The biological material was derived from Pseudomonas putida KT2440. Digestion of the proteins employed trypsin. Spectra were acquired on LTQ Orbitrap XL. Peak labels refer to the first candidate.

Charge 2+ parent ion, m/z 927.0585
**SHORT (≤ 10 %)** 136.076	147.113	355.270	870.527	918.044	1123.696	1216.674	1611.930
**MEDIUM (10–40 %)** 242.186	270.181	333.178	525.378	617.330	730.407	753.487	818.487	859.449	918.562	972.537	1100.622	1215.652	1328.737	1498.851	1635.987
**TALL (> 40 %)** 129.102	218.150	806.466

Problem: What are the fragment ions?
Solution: 147.113 -> y1 +K | 218.150 -> y2 +A | 333.178 -> y3 +D | 617.330 -> y6 +GNL | 730.407 -> y7 +L | 859.449 -> y8 +E | 972.537 -> y9 +L | 1100.622 -> y10 +K | 1215.652 -> y11 +D | 1328.737 -> y12 +L | 1498.851 -> y14 +GL | 1611.930 -> y15 +L | 806.466 -> y15(2+) | 870.527 -> y16(2+) +K | 242.186 -> b2 +IK | 355.270 -> b3 +L | 525.378 -> b5 +GL | 753.487 -> b7 +LD | 1123.696 -> b10 +KLE | 1635.987 -> b15 | 818.487 -> b15(2+) | 129.102 -> y1-H2O | 918.044 -> precursor-H2O(2+)

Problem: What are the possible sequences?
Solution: IKLGLLDKLELGNLDAK (prob. 99%)

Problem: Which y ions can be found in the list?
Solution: y1, y2, y3, y6, y7, y8, y9, y10, y11, y12, y14, y15 and y16.

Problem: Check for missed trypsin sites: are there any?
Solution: The peptide has 2, after K2 and K8.